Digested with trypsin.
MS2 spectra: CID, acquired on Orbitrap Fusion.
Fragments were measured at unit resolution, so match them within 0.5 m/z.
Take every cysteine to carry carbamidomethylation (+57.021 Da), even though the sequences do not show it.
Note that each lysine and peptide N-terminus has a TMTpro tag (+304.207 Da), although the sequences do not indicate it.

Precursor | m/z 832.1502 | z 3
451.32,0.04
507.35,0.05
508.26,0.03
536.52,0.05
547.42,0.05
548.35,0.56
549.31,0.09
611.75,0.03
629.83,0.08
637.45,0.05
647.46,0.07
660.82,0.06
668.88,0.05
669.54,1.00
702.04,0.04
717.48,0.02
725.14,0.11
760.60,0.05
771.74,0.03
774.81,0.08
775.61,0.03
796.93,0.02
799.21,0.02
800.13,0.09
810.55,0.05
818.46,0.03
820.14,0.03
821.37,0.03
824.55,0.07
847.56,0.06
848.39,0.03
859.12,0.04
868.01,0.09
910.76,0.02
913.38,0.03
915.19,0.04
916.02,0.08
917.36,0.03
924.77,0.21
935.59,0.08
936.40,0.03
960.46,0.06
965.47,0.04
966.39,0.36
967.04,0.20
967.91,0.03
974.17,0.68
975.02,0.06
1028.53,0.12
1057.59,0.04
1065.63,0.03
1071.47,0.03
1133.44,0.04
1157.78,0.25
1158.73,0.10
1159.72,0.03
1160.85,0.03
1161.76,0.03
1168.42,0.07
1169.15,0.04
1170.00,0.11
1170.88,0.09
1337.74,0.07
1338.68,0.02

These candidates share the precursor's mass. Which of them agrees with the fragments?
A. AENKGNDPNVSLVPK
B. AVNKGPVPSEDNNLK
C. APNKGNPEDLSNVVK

Answer: A

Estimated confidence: secure
Marked peaks: y1 at 451.32; y2 at 548.35; y2 isotope at 549.31; y3 at 647.46; b7 2+ at 669.54; y4 at 760.60; b9 2+ at 774.81; b10 2+ at 824.55; y5 at 847.56; y5 isotope at 848.39; b11 2+ at 868.01; b12 2+ at 924.77; b13 2+ at 974.17; y8 at 1157.78; y8 isotope at 1158.73; b7 at 1337.74; b7 isotope at 1338.68